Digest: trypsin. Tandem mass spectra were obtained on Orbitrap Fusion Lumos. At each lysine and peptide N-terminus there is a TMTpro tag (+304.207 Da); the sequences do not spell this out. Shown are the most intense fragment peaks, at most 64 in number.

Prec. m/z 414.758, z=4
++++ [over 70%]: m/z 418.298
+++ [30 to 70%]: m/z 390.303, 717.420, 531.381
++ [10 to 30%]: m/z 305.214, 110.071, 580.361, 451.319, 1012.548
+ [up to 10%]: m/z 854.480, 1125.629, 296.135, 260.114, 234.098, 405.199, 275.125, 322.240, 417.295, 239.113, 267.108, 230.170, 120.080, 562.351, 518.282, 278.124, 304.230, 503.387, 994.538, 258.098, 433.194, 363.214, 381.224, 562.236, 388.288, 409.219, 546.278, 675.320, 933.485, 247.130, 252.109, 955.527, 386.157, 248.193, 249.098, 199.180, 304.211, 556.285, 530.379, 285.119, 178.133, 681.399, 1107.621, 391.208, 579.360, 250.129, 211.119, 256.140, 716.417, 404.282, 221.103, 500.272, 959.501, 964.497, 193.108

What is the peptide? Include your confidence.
{"IILGTHHEK": "99%"}

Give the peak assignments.
418.298 b1; 390.303 a1; 717.420 y3; 531.381 b2; 305.214 tag ion; 110.071 immonium H; 580.361 y2; 451.319 y1; 1012.548 y6; 854.480 y4; 1125.629 y7; 296.135 internal GTH; 275.125 internal HH; 239.113 internal TH; 267.108 internal HE; 562.351 y2-H2O; 278.124 internal GTH-H2O; 503.387 a2; 994.538 y6-H2O; 433.194 internal GTHH; 409.219 internal LGTH; 247.130 internal HH-CO; 955.527 y5; 249.098 internal HE-H2O; 1107.621 y7-H2O; 211.119 internal TH-CO; 221.103 internal TH-H2O

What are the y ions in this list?
y1, y2, y3, y4, y5, y6 and y7.

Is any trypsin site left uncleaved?
There are none.

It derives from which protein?
Huntingtin-interacting protein 1-related protein (Hip1r, Q9JKY5), residues 54 to 62.

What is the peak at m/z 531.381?
That's b2 at m/z 531.381, in other words the first 2 residues (II), charge 1+.